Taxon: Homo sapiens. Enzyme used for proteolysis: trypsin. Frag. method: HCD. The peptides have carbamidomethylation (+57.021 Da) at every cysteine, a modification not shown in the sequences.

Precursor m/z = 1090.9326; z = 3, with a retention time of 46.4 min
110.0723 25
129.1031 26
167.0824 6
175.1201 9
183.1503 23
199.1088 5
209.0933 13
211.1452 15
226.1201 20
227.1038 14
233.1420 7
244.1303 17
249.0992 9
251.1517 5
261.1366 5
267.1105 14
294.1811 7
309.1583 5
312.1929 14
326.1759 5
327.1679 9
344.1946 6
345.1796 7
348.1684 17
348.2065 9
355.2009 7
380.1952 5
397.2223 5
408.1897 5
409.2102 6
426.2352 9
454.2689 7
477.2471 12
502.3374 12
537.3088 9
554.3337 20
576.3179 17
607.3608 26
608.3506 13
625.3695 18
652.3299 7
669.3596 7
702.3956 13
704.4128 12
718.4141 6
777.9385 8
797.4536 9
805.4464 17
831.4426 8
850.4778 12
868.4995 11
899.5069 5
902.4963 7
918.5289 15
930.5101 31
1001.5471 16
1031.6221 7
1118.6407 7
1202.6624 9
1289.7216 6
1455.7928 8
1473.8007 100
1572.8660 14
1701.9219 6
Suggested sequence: KDPLTNKAPEKPLHEVPSGNSLLSSETILR [99%]
Modified residues: none
Molecular formula: C143H240N40O47
Calculated mass: 3269.7620 Da
Intensity explained: 70%
Bond coverage: 16 of 29
Protein match: SH3 domain-containing kinase-binding protein 1 (SH3KBP1, Q96B97)
Position in protein: 62-91
Organism: Homo sapiens
Precursor neutral mass: 3269.776 Da
Order taken from the database: K1-D2, P3-L4, T5-N6, P9-H14, P17-S18, G19-N20, S25-E26, T27-L29
Peak annotations: y(14) at 1473.8007, imm H at 110.0723, internal PL-CO at 183.1503, b(2)-H2O at 226.1201, internal PLTNK at 554.3337, internal PLTNKA at 625.3695, b(2) at 244.1303, y(7) at 805.4464, internal PLHEV at 576.3179, y(8) at 918.5289, internal PL at 211.1452, internal HE at 267.1105, internal PLT at 312.1929, y(15) at 1572.8660, b(2)-NH3 at 227.1038, internal PEKPLH at 702.3956, internal PLHE at 477.2471, y(4) at 502.3374, b(8)-H2O at 850.4778, b(8) at 868.4995, b(7) at 797.4536, internal HE-H2O at 249.0992, y(1) at 175.1201, b(5)-H2O at 537.3088, b(8)-NH3(2+) at 426.2352, internal PLH at 348.2065, y(15)-H2O(2+) at 777.9385, y(14)-H2O at 1455.7928, y(10) at 1118.6407, internal PEK at 355.2009, b(4) at 454.2689, b(6) at 669.3596, internal PLT-H2O at 294.1811, y(9) at 1031.6221, b(6)-NH3 at 652.3299, y(6) at 718.4141, internal TNK at 344.1946, y(12) at 1289.7216, y(16) at 1701.9219, b(6)-H2O(2+) at 326.1759, internal LHE at 380.1952, internal LH at 251.1517, b(16)(2+) at 899.5069